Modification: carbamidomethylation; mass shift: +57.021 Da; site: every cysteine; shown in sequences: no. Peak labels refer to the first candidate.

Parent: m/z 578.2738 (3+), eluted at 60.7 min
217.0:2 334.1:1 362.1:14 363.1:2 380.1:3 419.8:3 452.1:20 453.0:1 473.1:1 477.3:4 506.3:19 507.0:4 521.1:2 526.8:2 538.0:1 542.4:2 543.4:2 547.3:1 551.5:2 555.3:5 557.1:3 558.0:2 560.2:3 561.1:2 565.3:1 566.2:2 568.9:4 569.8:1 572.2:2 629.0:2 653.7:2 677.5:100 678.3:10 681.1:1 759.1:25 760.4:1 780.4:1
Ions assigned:
m/z 526.8: y9++
m/z 555.3: y10++
m/z 629.0: y11++
m/z 677.5: y12++
m/z 452.1: y12+++
m/z 759.1: y13++
m/z 506.3: y13+++
m/z 380.1: b3+
m/z 362.1: b3-H2O+
m/z 363.1: b3-H2O+ 13C
Possible sequences:
1. DTYPFGVDPVWHGSR (confidence 99%)
Modifications: none | Elemental formula: C80H109N21O23 | Calculated mass: 1731.8005 Da | Mass error: -0.5 ppm | Matched intensity: 76% | Cleavages seen: 5 of 14 | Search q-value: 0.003 | Measured neutral mass: 1731.800 Da | Order not shown by the fragments: D1-T2, V7-R15

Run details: Digestion was done with trypsin. Fragmented using CID. MS2 resolution: low (0.5 m/z tolerance).